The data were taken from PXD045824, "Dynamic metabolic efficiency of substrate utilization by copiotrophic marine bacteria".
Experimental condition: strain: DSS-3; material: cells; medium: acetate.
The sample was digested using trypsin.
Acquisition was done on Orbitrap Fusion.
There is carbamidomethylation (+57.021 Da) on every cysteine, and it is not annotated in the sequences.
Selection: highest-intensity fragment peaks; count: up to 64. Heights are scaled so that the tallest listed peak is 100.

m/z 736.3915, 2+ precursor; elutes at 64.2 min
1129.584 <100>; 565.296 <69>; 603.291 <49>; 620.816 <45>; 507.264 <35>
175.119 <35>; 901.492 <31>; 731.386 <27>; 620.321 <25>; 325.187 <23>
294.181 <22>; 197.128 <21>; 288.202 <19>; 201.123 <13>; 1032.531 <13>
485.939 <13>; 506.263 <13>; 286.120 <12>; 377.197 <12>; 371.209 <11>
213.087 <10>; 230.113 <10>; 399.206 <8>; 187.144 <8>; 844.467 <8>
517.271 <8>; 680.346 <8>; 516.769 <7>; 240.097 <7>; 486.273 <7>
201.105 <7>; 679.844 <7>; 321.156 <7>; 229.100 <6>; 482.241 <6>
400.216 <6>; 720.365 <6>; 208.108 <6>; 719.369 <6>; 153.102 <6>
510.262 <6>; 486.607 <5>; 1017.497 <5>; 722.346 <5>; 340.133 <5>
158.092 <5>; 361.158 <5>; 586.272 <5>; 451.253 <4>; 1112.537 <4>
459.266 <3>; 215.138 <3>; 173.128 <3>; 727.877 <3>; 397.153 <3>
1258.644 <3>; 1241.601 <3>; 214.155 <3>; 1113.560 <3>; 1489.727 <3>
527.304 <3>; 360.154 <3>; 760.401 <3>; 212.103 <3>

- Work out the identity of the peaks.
  175.12 -> y1 +R; 377.20 -> y3 +AM; 603.29 -> y5 +PE; 731.39 -> y6 +K; 844.47 -> y7 +I; 901.49 -> y8 +G; 451.25 -> y8^2+; 1032.53 -> y9 +M; 516.77 -> y9^2+; 1129.58 -> y10 +P; 565.30 -> y10^2+; 679.84 -> y12^2+ +TQ; 215.14 -> b2 +IT; 158.09 -> y1-NH3; 620.32 -> y11-H2O^2+; 620.82 -> y11-NH3^2+; 197.13 -> b2-H2O; 325.19 -> b3-H2O; 187.14 -> a2; 727.88 -> parent-NH3^2+; 201.11 -> internal PM-CO; 212.10 -> internal TQ-H2O; 229.10 -> internal PM; 230.11 -> internal TQ; 286.12 -> internal PMG; 399.21 -> internal PMGI; 527.30 -> internal PMGIK; 517.27 -> y9^2+ 13C; 680.35 -> y12^2+ 13C

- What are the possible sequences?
  ITQPMGIKPEAMR (prob. 0.99)

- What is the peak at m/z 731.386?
  The m/z 731.386 peak is y6, meaning the last 6 residues (KPEAMR), charge 1+.